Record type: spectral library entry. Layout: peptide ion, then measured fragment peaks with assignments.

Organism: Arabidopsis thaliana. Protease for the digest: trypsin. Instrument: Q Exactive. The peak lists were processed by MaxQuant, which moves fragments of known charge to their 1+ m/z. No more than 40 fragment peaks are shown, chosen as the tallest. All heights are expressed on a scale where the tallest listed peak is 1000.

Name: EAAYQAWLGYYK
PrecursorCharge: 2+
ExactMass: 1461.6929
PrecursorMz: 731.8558
peak_list:
  129.753: 106
  136.075: 1000  # imm(Y)
  140.258: 101
  153.306: 108
  162.824: 121
  170.796: 115
  171.915: 112
  174.113: 124
  199.180: 420
  199.211: 125
  205.336: 131
  211.144: 198
  226.402: 122
  226.868: 133
  227.175: 274
  241.721: 132
  259.571: 149
  272.123: 141  # b3
  282.180: 193
  310.175: 185  # y2
  438.981: 324
  463.254: 509
  477.684: 171
  530.261: 188  # y4
  829.419: 429  # y6
  880.997: 196
  900.461: 823  # y7
  1028.513: 443  # y8
  1123.526: 282
  1191.805: 201
  1236.614: 794
Match confidence: 0.99

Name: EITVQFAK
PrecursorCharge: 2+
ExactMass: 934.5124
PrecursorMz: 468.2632
peak_list:
  120.080: 75  # imm(F)
  129.066: 119
  129.102: 189  # y1-H2O
  130.086: 72  # y1-NH3
  136.075: 63
  147.112: 200  # y1
  155.117: 22
  173.128: 414
  175.118: 30
  197.128: 516
  199.180: 168
  200.139: 37  # y2-H2O
  201.123: 148  # y2-NH3
  215.138: 740  # a2
  218.149: 163  # y2
  225.123: 95  # b2-H2O
  227.175: 34
  228.134: 69  # int. VQ
  243.133: 56  # b2
  248.138: 25  # int. QF-CO
  276.133: 48  # int. QF
  308.159: 50
  326.170: 213  # b3-H2O
  329.161: 28
  329.181: 164  # int. TVQ
  347.170: 85  # int. QFA
  351.699: 23
  365.217: 421  # y3
  379.233: 171
  390.208: 24
  397.243: 32
  407.228: 27
  475.265: 241  # y4-H2O
  476.248: 501  # y4-NH3
  493.275: 657  # y4
  592.343: 426  # y5
  693.390: 1000  # y6
  709.323: 540
  734.415: 65
  822.406: 24
Match confidence: 0.99

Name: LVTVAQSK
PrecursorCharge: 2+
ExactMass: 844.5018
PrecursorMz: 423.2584
peak_list:
  129.103: 58  # y1-H2O
  130.087: 26  # y1-NH3
  147.113: 21  # y1
  161.986: 21
  170.420: 19
  173.129: 52  # int. VT-CO
  175.120: 54
  176.929: 19
  185.165: 650  # a2
  187.145: 63
  188.698: 18
  200.103: 21  # int. AQ
  200.140: 59
  201.124: 138  # int. VT
  209.094: 18
  213.160: 90  # b2
  234.146: 125  # y2
  244.166: 19
  268.624: 21
  289.649: 23
  299.171: 20  # int. VAQ
  302.146: 49
  338.183: 25
  344.194: 39  # y3-H2O
  362.207: 49  # y3
  433.242: 292  # y4
  454.091: 73
  454.126: 27
  489.279: 125
  532.311: 93  # y5
  599.907: 25
  618.322: 183
  630.365: 62
  633.273: 53
  633.359: 1000  # y6
  646.318: 33
  668.345: 27
  732.427: 50  # y7
  733.351: 73
  741.393: 37
Match confidence: 0.99